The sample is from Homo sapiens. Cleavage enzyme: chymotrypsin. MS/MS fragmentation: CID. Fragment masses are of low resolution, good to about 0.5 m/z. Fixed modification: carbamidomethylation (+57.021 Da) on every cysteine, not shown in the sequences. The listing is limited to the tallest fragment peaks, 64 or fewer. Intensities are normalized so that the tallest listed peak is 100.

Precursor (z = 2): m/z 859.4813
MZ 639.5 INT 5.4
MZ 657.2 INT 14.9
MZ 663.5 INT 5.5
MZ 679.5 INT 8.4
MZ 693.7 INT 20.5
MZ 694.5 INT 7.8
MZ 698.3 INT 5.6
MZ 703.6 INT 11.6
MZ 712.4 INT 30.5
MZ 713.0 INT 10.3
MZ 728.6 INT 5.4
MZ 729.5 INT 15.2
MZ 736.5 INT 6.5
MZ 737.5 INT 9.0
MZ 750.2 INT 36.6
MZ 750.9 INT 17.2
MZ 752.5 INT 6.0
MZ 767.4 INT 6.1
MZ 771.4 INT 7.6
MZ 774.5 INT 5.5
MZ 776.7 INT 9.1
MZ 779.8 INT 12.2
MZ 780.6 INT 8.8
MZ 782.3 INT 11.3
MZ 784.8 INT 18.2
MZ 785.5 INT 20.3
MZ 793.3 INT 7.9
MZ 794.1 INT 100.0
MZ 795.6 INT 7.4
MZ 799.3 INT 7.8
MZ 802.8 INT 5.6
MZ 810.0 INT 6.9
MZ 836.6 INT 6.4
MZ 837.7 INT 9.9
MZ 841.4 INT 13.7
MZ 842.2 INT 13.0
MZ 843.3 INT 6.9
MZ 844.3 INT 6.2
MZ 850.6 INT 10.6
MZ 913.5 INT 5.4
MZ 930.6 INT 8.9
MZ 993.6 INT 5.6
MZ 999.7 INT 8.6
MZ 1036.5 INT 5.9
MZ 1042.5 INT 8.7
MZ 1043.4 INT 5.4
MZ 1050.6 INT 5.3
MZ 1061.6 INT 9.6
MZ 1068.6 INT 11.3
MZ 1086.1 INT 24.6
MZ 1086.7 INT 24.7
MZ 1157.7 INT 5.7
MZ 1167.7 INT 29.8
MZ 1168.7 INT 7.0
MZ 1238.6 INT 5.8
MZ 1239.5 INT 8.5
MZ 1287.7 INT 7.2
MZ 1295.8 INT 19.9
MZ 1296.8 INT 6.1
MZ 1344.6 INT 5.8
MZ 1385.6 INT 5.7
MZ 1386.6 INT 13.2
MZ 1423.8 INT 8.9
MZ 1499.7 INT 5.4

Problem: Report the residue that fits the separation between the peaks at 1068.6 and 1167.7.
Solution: Taking the difference yields 99.1, in agreement with valine (V), residue mass 99.1.

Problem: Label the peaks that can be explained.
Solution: {"1061.6": "y9", "1287.7": "y11 +PE", "1344.6": "y12 +G", "729.5": "y13^2+ +L", "657.2": "b6", "1068.6": "b10", "1167.7": "b11 +V", "1295.8": "b12 +Q", "1423.8": "b13 +Q", "712.4": "b13^2+", "736.5": "b7-18", "1050.6": "b10-18", "794.1": "b14^2+ or y14-18^2+", "850.6": "precursor-18^2+", "1168.7": "b11 iso1", "1296.8": "b12 iso1"}

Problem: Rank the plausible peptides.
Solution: IFLGPEPKSVVQQYL - high, 99%

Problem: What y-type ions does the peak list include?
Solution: y9, y11, y12 and y13.

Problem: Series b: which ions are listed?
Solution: b6, b10, b11, b12 and b13.

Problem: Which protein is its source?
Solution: Lysosomal alpha-glucosidase (GAA, P10253), residues 341 to 355.

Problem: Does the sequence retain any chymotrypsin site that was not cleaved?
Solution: 3 skipped, after F2, L3 and Y14.